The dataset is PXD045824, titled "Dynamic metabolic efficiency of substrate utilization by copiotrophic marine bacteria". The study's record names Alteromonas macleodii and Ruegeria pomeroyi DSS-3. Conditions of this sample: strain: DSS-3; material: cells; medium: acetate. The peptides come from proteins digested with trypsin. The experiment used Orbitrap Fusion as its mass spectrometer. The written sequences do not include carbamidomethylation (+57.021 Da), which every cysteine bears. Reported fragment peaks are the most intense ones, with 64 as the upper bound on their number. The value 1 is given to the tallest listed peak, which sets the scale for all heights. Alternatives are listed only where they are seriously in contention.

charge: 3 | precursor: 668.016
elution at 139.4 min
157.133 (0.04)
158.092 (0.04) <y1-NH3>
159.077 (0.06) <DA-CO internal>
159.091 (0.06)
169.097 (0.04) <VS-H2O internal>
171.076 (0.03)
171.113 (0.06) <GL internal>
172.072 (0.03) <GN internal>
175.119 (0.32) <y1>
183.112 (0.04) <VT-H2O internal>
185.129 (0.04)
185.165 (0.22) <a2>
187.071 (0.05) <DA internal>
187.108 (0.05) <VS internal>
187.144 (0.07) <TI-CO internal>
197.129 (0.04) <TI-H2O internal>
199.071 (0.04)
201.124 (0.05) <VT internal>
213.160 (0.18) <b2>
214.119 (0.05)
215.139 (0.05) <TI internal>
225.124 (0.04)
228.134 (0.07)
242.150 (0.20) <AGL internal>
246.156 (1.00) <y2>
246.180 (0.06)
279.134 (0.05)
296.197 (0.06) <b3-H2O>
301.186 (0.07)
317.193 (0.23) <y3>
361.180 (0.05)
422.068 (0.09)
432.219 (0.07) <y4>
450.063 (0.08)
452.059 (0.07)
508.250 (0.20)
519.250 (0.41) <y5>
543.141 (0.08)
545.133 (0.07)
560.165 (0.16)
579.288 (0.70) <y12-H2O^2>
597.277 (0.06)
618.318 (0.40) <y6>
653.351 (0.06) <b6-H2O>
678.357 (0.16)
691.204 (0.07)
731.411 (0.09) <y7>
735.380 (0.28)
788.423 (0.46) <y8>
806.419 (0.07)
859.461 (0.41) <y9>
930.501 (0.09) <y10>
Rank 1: LVTIEDVGNMAAGLVSDAAR
Confidence: confident, 99%
Next best: none close
Elemental formula: C84H144N24O30S | Calculated mass: 2001.0201 Da | Intensity explained: 73% | Cleavages seen: 11 of 19 | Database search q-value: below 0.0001 | From protein: Enoyl-[acyl-carrier-protein] reductase [NADH] (fabI-1, Q5LWR9) | Organism: Ruegeria pomeroyi | Precursor neutral mass: 2001.026 Da | Stretches of unproven order: L1-V2, T3-M10